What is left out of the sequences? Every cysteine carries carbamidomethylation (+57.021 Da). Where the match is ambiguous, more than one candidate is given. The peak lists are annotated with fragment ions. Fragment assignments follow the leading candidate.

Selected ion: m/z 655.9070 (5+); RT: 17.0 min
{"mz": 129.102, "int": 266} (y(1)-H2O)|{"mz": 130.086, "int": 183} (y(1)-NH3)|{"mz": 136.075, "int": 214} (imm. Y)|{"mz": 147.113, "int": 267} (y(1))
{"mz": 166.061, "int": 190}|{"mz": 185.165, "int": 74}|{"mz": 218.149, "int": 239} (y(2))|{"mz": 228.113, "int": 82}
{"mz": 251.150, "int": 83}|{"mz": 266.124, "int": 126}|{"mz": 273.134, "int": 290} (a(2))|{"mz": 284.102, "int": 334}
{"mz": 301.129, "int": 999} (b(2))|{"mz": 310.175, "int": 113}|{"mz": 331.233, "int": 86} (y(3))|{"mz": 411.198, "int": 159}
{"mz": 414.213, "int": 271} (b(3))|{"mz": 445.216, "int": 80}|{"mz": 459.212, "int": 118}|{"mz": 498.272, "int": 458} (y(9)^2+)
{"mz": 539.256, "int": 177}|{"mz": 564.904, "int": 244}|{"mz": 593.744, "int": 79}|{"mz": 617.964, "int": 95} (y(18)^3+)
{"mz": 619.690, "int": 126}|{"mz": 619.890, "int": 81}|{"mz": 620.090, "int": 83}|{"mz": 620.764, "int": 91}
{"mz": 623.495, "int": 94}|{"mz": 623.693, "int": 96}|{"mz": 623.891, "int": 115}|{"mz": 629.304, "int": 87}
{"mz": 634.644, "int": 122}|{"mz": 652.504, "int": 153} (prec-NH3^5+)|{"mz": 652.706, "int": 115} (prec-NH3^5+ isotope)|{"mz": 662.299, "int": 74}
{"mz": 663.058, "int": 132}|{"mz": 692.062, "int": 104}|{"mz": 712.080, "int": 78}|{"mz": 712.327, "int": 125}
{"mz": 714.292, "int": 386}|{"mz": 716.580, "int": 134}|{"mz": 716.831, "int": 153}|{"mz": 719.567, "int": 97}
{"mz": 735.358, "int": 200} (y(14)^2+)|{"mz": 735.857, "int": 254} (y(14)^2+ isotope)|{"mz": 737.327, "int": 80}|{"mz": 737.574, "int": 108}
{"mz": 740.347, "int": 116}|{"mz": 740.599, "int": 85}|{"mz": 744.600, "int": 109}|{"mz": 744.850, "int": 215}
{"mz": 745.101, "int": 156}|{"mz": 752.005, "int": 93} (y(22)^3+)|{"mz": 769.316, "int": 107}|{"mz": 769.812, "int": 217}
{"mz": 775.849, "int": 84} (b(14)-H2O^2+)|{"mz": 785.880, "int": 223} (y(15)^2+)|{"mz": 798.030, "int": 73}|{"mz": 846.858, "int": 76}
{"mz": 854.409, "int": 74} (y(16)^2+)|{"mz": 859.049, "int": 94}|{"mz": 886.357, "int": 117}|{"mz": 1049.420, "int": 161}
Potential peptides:
* YHLVDKEHDSAEGSHTSGQSN[+0.9840]GRDHQALAK: good
Modifications: deamidation on N21 | Calculated mass: 3274.4988 Da | Share of listed intensity explained: 44% | Observed mass: 3274.499 Da

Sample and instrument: The sample was taken from Homo sapiens. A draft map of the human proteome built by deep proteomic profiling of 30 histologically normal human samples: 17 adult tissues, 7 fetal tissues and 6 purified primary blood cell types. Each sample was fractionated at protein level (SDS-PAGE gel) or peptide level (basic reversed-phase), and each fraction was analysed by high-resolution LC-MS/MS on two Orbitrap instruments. Sample conditions: clinical group: histologically normal; time: fetal; material: heart; extract: basic reversed-phase peptide fractionation; method: basic reversed-phase fractionation, LTQ Orbitrap Elite; fraction: 05. Cleavage enzyme: trypsin. Peptides were fragmented with HCD.